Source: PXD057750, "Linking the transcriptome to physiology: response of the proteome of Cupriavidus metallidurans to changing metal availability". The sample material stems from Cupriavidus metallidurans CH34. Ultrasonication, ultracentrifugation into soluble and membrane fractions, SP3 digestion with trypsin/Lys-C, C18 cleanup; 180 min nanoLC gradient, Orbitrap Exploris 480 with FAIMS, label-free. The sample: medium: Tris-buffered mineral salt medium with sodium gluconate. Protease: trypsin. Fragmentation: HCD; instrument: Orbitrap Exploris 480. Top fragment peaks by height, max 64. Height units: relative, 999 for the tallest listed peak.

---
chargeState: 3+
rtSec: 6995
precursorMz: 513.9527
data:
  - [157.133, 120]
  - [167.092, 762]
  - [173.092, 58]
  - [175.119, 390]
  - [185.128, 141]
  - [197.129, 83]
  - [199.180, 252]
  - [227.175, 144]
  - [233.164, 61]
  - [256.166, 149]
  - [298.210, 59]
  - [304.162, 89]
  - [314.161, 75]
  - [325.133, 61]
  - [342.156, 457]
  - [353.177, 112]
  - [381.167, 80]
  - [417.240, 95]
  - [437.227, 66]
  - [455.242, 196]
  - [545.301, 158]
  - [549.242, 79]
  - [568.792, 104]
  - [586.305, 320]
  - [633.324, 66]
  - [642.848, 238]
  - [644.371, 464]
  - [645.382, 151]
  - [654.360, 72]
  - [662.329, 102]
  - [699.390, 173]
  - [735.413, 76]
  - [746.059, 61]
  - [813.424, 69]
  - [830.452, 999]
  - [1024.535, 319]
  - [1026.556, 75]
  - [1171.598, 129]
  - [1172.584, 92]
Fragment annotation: y1 +R = 175.12; y2 +E = 304.16; y3 +L = 417.24; y4 +Q = 545.30; y5 +V = 644.37; y6 +W = 830.45; y7 +H(cam) = 1024.54; y8 +F = 1171.60; y8 2+ = 586.31; y9 2+ +L = 642.85; y10 2+ +L = 699.39; b3 +AAL = 256.17; y6-NH3 = 813.42; internal AL-CO = 157.13; internal AL = 185.13; internal LL-CO = 199.18; internal LL = 227.18; internal ALL = 298.21; internal FH(cam)-CO = 314.16; internal FH(cam) = 342.16; internal H(cam)W = 381.17; internal LFH(cam) = 455.24
Top candidate: AALLFH(cam)WVQLER
How sure: fairly high
Modified residues: carbamidomethylation on H6 | Share of listed intensity explained: 71% | Backbone bonds with an ion: 10 of 11 | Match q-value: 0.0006 | Source protein: Pyridoxine/pyridoxamine 5'-phosphate oxidase (pdxH, Q1LK07) | Residues: 93-104 | Taxon: Cupriavidus metallidurans | Observed mass: 1538.836 Da | Order not shown by the fragments: none